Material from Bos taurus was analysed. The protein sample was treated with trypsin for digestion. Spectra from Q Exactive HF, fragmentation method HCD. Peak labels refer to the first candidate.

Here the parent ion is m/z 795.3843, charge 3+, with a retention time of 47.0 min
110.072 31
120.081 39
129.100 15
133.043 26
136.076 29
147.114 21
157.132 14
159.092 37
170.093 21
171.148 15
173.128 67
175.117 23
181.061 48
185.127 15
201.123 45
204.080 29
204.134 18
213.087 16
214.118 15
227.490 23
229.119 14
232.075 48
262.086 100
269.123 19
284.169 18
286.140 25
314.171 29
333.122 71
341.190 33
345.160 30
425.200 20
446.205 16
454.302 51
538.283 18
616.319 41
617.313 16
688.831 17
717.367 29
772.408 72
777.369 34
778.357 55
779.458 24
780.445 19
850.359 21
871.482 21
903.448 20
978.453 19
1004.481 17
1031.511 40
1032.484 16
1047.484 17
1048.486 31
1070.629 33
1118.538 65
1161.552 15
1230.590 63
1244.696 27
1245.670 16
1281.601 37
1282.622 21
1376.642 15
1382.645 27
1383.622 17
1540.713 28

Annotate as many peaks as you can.
262.086 [b2], 772.408 [y7], 333.122 [b3], 1118.538 [y10], 616.319 [b6], 1031.511 [y9], 120.081 [immonium F], 1281.601 [y11], 341.190 [y3], 110.072 [immonium H], 136.076 [immonium Y], 1540.713 [y14], 1382.645 [y12], 133.043 [immonium C(cam)], 286.140 [internal-GID], 871.482 [y8], 147.114 [y1], 269.123 [b3-CH4SO], 204.134 [y2], 446.205 [b4], 129.100 [y1-H2O]

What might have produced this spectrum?
NM[+15.9949]AIGIDLGTTYSC[+57.0215]VGVFQHGK
Assignment confidence: 0.99

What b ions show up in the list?
b2, b3, b4 and b6.

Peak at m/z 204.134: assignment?
At m/z 204.134: y2, corresponding to the last 2 residues (GK), charge 1+.